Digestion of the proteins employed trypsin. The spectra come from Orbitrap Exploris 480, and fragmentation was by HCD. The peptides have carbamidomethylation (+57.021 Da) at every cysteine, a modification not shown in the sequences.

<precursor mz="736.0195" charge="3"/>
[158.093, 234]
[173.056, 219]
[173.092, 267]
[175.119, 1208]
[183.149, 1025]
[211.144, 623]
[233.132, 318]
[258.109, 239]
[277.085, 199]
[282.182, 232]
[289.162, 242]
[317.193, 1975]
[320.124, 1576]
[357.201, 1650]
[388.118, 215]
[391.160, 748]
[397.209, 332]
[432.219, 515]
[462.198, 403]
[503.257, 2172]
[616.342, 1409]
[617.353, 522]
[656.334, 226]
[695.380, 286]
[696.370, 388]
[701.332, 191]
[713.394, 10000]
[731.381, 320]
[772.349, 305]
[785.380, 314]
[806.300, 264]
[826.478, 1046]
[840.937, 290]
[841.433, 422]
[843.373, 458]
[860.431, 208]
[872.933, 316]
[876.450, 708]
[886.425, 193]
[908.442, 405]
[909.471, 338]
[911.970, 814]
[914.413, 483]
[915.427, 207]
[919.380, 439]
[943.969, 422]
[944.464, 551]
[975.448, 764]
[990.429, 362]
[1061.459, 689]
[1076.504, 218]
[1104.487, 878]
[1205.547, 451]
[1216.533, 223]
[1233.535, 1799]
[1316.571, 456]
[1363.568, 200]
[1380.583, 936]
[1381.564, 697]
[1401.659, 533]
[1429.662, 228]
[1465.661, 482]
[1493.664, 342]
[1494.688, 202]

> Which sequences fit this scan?
DGFAALREDEEM(ox)LPLADAAR
Reliability: 0.99

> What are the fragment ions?
713.394: y7
503.257: y5
317.193: y3
1233.535: b11
357.201: y7++
320.124: b3
616.342: y6
175.119: y1
826.478: y8
183.149: internal-LP-CO
1380.583: b12
1104.487: b10
911.970: y17-CH4SO++
975.448: b9
391.160: b4
876.450: y16-CH4SO++
211.144: internal-LP
944.464: y17++ isotope
432.219: y4
1465.661: a13
1316.571: b12-CH4SO
1205.547: a11
841.433: y15-CH4SO++ isotope
943.969: y17++
908.442: y16++
462.198: b5
696.370: y7-NH3
1493.664: b13
397.209: internal-PLAD
731.381: b7
872.933: y15++
840.937: y15-CH4SO++
695.380: y7-H2O
258.109: internal-ADA
158.093: y1-NH3
282.182: internal-PLA
1429.662: b13-CH4SO
173.056: b2
1076.504: a10
860.431: b8
277.085: internal-EM(ox)

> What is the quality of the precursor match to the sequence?
m/z calculated: 736.0197. Resulting error: -0.2 ppm.

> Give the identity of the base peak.
That peak, m/z 713.394, is y7: the last 7 residues (PLADAAR), charge 1+.

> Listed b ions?
b2, b3, b4, b5, b7, b8, b9, b10, b11, b12 and b13.